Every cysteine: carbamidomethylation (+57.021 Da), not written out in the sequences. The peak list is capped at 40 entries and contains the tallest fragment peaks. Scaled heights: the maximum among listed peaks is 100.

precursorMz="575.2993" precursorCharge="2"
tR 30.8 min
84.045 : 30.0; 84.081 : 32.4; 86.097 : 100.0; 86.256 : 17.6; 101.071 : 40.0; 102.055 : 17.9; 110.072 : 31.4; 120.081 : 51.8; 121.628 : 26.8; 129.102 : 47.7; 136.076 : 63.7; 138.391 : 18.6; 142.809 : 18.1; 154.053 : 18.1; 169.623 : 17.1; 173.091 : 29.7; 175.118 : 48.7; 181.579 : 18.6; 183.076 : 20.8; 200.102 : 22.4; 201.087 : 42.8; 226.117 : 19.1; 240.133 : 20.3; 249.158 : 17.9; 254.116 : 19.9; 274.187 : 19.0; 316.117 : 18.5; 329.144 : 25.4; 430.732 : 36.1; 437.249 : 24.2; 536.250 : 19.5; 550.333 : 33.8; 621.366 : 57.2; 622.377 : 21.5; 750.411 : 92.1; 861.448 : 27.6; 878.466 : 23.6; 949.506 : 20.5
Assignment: EAAQEALYVR, probability 99%
Theoretical neutral mass: 1148.5826 Da | Matched intensity: 66% | Backbone bonds with an ion: 8 of 9 | Protein match: ATPase inhibitor, mitochondrial (ASPBRDRAFT_554932, A0A1L9UMH5) | Protein's organism: Aspergillus brasiliensis
Annotated peaks: 175.118 (y1) | 274.187 (y2) | 437.249 (y3) | 550.333 (y4) | 621.366 (y5) | 750.411 (y6) | 878.466 (y7) | 949.506 (y8) | 201.087 (b2) | 861.448 (y7-NH3) | 430.732 (y7-H2O^2+) | 183.076 (b2-H2O) | 254.116 (b3-H2O) | 102.055 (a1) | 173.091 (a2) | 200.102 (internal AQ) | 329.144 (internal AQE) | 84.045 (E-H2O immonium) | 86.097 (L/I immonium) | 101.071 (Q immonium) | 136.076 (Y immonium)

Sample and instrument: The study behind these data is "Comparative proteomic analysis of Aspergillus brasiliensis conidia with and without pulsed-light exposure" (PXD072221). Source organism: Aspergillus brasiliensis CBS 101740. Recorded for this sample: strain: CBS 101740; material: conidia; treatment: pulsed light; dose: 1.24 J/cm2. Proteins were subjected to digestion with trypsin. Spectrometer: Q Exactive HF.